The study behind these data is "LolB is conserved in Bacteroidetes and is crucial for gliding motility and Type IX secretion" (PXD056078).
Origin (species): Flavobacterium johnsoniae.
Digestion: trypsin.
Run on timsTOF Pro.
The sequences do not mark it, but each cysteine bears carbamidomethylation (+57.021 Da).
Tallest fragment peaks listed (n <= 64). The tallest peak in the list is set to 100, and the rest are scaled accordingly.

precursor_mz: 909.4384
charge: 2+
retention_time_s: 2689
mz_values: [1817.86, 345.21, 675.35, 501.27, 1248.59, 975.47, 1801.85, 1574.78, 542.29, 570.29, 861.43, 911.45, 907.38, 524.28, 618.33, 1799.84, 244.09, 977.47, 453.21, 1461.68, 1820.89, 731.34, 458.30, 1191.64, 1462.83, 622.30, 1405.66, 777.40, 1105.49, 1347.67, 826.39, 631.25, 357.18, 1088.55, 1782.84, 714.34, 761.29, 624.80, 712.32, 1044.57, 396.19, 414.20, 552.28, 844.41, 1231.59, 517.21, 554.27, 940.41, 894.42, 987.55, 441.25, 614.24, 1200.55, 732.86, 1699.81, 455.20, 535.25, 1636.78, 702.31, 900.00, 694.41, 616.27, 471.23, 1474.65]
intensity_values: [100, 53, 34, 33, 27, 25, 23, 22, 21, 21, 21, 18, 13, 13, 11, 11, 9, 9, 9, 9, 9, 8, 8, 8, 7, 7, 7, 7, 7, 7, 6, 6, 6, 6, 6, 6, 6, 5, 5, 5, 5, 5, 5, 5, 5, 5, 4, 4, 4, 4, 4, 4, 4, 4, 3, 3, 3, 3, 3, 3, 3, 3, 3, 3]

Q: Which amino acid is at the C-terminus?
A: It is lysine (K).

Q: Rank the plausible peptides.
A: ENLGGVCLNWGCIPTK
Estimated probability: 99%

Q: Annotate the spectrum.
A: 345.21 (y3) | 458.30 (y4) | 618.33 (y5) | 675.35 (y6) | 861.43 (y7) | 975.47 (y8) | 1088.55 (y9) | 1248.59 (y10) | 624.80 (y10 2+) | 1347.67 (y11) | 1461.68 (y13) | 731.34 (y13 2+) | 1574.78 (y14) | 244.09 (b2) | 357.18 (b3) | 414.20 (b4) | 471.23 (b5) | 570.29 (b6) | 1200.55 (b11) | 844.41 (y7-NH3) | 616.27 (y10-NH3 2+) | 396.19 (b4-H2O) | 453.21 (b5-H2O) | 552.28 (b6-H2O) | 712.32 (b7-H2O) | 826.39 (b8-NH3) | 940.41 (b9-NH3) | 542.29 (a6) | 1817.86 (precursor)

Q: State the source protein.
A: Dihydrolipoyl dehydrogenase (SAMN05444388_102205, A0A1M5IQ39), residues 34 to 49 (not unique: other genes encoding it, 1).

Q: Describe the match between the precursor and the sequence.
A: Referenced to the computed m/z of 909.4373, the error is +1.2 ppm.

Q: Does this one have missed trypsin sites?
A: None were missed.

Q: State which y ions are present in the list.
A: y3, y4, y5, y6, y7, y8, y9, y10, y11, y13 and y14.